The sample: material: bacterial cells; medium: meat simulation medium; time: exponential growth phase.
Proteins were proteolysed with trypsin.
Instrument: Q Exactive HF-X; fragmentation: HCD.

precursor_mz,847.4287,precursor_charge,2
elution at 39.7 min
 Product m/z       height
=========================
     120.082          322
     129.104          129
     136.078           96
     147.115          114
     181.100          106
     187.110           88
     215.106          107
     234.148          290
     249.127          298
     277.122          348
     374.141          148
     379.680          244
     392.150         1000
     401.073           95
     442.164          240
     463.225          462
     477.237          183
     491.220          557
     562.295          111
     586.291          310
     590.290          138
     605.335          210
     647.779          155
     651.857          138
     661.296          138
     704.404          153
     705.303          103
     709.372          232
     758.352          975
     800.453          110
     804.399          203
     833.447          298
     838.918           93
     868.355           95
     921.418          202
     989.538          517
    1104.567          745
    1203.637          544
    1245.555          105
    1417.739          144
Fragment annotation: imm. F 120.08 | y1-18 129.10 | y1 147.12 | internal-DV-28 187.11 | internal-DV 215.11 | y2 234.15 | a2 249.13 | b2 277.12 | b3-18 374.14 | b3 392.15 | a4 463.23 | y4 477.24 | b4 491.22 | a5 562.30 | b5 590.29 | y5 605.34 | y12^2 651.86 | y6 704.40 | y13^2 709.37 | y7 833.45 | precursor-17^2 838.92 | y9 989.54 | y10 1104.57 | y11 1203.64 | y13 1417.74
Match: FEDVVDGVEVKNESK (confident)
Mods: none; Molecular formula: C73H116N18O28; Theoretical neutral mass: 1692.8206 Da; Error: +13.1 ppm; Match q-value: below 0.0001; Measured neutral mass: 1692.843 Da
Likely also present: GKDFQDLPDNDPEM(+15.99)YPGGENER (3+, m/z 847.04): y6 661.30 | y7 758.35 | b7 804.40 | y8 921.42 | b11 1245.56